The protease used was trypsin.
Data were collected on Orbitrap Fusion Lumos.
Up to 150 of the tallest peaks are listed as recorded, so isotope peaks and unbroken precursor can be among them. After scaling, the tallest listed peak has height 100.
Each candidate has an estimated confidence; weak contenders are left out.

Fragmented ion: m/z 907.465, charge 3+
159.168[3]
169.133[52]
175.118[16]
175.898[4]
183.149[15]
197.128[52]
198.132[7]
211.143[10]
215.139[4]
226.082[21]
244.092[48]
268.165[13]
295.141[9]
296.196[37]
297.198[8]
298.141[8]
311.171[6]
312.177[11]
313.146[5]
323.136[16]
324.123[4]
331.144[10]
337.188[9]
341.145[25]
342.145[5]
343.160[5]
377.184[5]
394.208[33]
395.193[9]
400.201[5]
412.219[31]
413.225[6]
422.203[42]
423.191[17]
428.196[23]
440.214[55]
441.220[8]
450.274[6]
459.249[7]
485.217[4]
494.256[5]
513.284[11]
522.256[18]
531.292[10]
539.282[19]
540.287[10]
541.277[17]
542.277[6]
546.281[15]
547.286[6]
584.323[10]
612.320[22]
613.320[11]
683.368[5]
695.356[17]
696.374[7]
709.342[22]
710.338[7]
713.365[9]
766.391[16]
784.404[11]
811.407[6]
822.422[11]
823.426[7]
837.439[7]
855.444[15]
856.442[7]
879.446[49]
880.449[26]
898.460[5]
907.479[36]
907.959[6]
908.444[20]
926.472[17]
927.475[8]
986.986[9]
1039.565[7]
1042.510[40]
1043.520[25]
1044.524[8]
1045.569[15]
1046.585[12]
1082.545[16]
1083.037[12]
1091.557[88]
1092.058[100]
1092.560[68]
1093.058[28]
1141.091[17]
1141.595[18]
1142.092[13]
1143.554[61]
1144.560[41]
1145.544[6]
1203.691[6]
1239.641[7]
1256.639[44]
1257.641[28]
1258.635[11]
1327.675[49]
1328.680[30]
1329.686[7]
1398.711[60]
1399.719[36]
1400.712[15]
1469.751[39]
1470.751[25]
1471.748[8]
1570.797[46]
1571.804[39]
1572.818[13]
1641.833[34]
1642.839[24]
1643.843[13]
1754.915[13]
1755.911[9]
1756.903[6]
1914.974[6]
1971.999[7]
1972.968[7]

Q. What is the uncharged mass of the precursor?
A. First m/z − 1.00728, then × 3: 2719.373 Da.

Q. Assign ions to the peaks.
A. y1 +R 175.118; y2 +H 312.177; y3 +F 459.249; y4 +S 546.281; y5 +Y 709.342; y6 +L 822.422; y7 +G 879.446; y8 +Y 1042.510; y9 +T 1143.554; y10 +L 1256.639; y11 +A 1327.675; y12 +A 1398.711; y13 +A 1469.751; y14 +T 1570.797; y15 +A 1641.833; y16 +L 1754.915; y20^2 1091.557; y21^2 +V 1141.091; b2 +EN 244.092; b3 +P 341.145; b4 +V 440.214; b5 +V 539.282; y20-H2O^2 1082.545; b2-H2O 226.082; b3-H2O 323.136; b4-H2O 422.203; b4-NH3 423.191; b5-NH3 522.256; a4 412.219; int PV-CO 169.133; int PI-CO 183.149; int PV 197.128; int PI 211.143; int LT 215.139; int PIG 268.165; int PVV 296.196; int NPV 311.171; int IGC(cam) 331.144; int PIGC(cam) 428.196; int PIGC(cam)L 541.277; int PIGC(cam)LA 612.320; int PV 13C 198.132; int PVV 13C 297.198; a4 13C 413.225; b4 13C 441.220; b5 13C 540.287; int PIGC(cam)L 13C 542.277; y4 13C 547.286; int PIGC(cam)LA 13C 613.320; y6 13C 823.426; y7 13C 880.449; y8 13C 1043.520; y8 13C2 1044.524; y20-H2O^2 13C 1083.037; y20^2 13C 1092.058; y20^2 13C2 1092.560; y20^2 13C3 1093.058; y21^2 13C 1141.595; y21^2 13C2 1142.092; y9 13C 1144.560; y10 13C 1257.641; y10 13C2 1258.635; y11 13C 1328.680; y11 13C2 1329.686; y12 13C 1399.719; y12 13C2 1400.712; y13 13C 1470.751; y13 13C2 1471.748; y14 13C 1571.804; y14 13C2 1572.818; y15 13C 1642.839; y15 13C2 1643.843; y16 13C 1755.911; y16 13C2 1756.903

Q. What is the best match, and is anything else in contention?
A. ENPVVPIGC(cam)LATAAALTYGLYSFHR (0.99)